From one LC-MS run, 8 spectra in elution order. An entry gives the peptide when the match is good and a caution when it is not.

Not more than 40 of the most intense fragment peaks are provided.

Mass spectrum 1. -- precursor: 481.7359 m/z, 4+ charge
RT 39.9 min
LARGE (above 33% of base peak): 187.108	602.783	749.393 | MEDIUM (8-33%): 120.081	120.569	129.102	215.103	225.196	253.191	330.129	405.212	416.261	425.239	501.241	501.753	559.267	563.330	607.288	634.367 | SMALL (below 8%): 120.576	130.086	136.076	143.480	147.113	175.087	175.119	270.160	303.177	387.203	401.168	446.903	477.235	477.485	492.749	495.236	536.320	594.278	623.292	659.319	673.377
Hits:
1) KFEW[Oxidation]LSDEEAHFNKK: 0.90
Modifications: oxidation on W4 | Explained intensity: 31% | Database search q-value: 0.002
Fragment matches: y1 147.11 | y4 536.32 | y5 673.38 | y8 2+ 501.75 | y9 2+ 559.27 | y10 2+ 602.78 | y11 2+ 659.32 | b3 405.21 | b4 607.29 | y1-H2O 129.10 | y1-NH3 130.09 | y8-H2O 2+ 492.75 | b3-H2O 387.20 | parent-H2O 4+ 477.24 | EEA internal 330.13 | imm(F) 120.08 | parent-H2O 4+ isotope 477.49

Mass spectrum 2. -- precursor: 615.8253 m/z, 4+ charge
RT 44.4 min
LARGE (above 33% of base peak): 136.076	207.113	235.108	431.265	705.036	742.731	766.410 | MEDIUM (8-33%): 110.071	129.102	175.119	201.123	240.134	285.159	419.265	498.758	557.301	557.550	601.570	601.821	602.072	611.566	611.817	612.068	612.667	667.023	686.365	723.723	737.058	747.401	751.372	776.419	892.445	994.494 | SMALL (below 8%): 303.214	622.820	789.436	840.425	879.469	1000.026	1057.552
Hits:
1) YALNYQRPPLHIDKFD[Carbamidomethyl]EKR: 0.30
2) YALNYQRPPLHIDKFDE[Carbamidomethyl]KR: 0.25
3) YALNYQRPPLHIDKFDEK[Carbamidomethyl]R: 0.15
The peaks do not settle the modification site.
Fragment matches (top candidate): y1 175.12 | y2 303.21 | y5 751.37 | y6 879.47 | y7 994.49 | y9 2+ 622.82 | y12 2+ 776.42 | y14 3+ 612.67 | y15 2+ 1000.03 | y15 3+ 667.02 | y16 3+ 705.04 | y17 3+ 742.73 | y17 4+ 557.30 | y18 3+ 766.41 | b2 235.11 | a2 207.11 | parent-NH3 4+ 611.57 | imm(H) 110.07 | imm(Y) 136.08 | y17 4+ isotope 557.55 | parent-NH3 4+ isotope 611.82 | parent-NH3 4+ 2nd isotope 612.07

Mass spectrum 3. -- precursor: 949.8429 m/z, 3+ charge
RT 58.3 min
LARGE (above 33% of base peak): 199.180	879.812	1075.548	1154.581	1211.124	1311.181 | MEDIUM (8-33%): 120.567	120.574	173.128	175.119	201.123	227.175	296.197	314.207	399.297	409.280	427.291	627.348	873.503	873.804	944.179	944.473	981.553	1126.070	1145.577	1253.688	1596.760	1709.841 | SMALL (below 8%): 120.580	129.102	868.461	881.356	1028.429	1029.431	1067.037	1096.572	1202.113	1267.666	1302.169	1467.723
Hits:
1) IISILGTPTK[Glutaryl]LENEQDAYSRPLFK: 0.35
Fragment matches: y8 981.55 | y9 1096.57 | y12 1467.72 | y13 1596.76 | y14 1709.84 | y17 2+ 1075.55 | y18 2+ 1126.07 | y19 2+ 1154.58 | y20 2+ 1211.12 | y21 2+ 1267.67 | y22 2+ 1311.18 | b2 227.18 | b3 314.21 | b4 427.29 | y1-H2O 129.10 | y17-NH3 2+ 1067.04 | y19-H2O 2+ 1145.58 | y20-H2O 2+ 1202.11 | y22-H2O 2+ 1302.17 | b3-H2O 296.20 | b4-H2O 409.28 | a2 199.18 | a4 399.30 | parent-NH3 3+ 944.18 | IS-CO internal 173.13 | IS internal 201.12

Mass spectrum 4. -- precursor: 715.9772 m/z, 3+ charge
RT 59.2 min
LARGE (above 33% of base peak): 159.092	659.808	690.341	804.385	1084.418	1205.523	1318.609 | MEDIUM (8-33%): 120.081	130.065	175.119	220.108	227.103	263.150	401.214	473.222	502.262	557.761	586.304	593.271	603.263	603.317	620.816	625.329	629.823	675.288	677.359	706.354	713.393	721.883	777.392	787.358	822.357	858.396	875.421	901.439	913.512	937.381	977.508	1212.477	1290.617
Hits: unassigned

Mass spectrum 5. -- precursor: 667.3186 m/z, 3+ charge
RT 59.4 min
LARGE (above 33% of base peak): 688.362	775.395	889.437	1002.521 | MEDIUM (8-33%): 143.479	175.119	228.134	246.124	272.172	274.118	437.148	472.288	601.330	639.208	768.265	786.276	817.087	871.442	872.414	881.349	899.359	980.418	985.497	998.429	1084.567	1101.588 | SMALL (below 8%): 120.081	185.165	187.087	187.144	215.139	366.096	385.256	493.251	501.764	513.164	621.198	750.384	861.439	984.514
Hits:
1) SWM[Dioxidation]SDFIVLNSSESLPR: 0.85
Modifications: dioxidation on M3 | Explained intensity: 90% | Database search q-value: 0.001
Fragment matches: y1 175.12 | y2 272.17 | y3 385.26 | y4 472.29 | y5 601.33 | y6 688.36 | y7 775.40 | y8 889.44 | y9 1002.52 | y9 2+ 501.76 | y10 1101.59 | b2 274.12 | b3 437.15 | b5 639.21 | b6 786.28 | b7 899.36 | b8 998.43 | y4-NH3 2+ 228.13 | y8-NH3 872.41 | y9-H2O 984.51 | y9-NH3 985.50 | y9-NH3 2+ 493.25 | y10-NH3 1084.57 | b5-H2O 621.20 | b6-H2O 768.27 | b7-H2O 881.35 | b8-H2O 980.42 | a2 246.12 | M[Dioxidation]SD internal 366.10 | M[Dioxidation]SDF internal 513.16 | imm(F) 120.08

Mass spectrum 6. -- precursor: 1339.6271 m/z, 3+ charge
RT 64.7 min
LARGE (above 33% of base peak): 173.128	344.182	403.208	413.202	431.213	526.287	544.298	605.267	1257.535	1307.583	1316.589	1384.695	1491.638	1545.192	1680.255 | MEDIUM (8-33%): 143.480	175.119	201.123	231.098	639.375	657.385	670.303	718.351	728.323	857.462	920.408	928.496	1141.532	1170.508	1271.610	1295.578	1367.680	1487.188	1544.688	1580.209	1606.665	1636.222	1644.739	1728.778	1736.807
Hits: unassigned

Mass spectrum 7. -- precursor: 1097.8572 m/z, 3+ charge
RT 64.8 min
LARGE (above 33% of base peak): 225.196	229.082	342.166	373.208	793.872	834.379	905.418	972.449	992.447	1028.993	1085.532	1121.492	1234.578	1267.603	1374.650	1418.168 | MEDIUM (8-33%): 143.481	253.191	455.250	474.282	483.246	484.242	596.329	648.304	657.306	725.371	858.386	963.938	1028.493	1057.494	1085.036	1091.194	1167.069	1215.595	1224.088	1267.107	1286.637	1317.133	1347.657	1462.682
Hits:
1) IIDDLENK[Carbamyl]TMADNAELDIIESAWM[Oxidation]QPEK: 0.35
Fragment matches: y3 373.21 | y5 648.30 | y6 834.38 | y7 905.42 | y8 992.45 | y9 1121.49 | y10 1234.58 | y11 1347.66 | y12 1462.68 | y24 2+ 1418.17 | b9 1085.53 | y4-NH3 484.24 | y9-CH4SO 1057.49 | b17-H2O 2+ 963.94

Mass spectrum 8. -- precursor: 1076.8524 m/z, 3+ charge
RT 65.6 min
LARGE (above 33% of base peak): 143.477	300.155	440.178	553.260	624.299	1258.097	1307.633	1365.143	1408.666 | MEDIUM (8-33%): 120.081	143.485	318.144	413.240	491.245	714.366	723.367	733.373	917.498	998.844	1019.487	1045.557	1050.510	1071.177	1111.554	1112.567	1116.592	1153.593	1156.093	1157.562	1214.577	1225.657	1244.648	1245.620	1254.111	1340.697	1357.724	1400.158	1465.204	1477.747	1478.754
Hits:
1) ADLLSDVSNYISADDTAHDLKD[Dehydrated]ANIDWLR: 0.20
2) ADLLSDVSNYISADDTAHDLKDANID[Dehydrated]WLR: 0.20
The peaks do not settle the modification site.
Fragment matches (top candidate): y10 1225.66 | y11 1340.70 | y12 1477.75 | y18 2+ 1019.49 | y20 2+ 1157.56 | y21 2+ 1214.58 | y22 2+ 1258.10 | y23 2+ 1307.63 | y24 2+ 1365.14 | y25 2+ 1408.67 | y26 2+ 1465.20 | b3 300.16 | b4 413.24 | b7 714.37 | y25-NH3 2+ 1400.16 | parent-NH3 3+ 1071.18 | y12 isotope 1478.75

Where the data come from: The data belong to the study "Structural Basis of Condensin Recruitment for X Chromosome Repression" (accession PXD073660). The origin of the sample is Caenorhabditis elegans. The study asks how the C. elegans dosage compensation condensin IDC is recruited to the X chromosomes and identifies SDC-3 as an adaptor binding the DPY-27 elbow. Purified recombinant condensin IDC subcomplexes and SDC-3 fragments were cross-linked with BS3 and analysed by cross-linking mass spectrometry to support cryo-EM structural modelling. Recorded for this sample: treatment: BS3 cross-linking; dose: 0.5 mM BS3; extract: in-gel trypsin digest of cross-linked bands. Proteins were subjected to digestion with trypsin. Spectra were acquired on Orbitrap Ascend.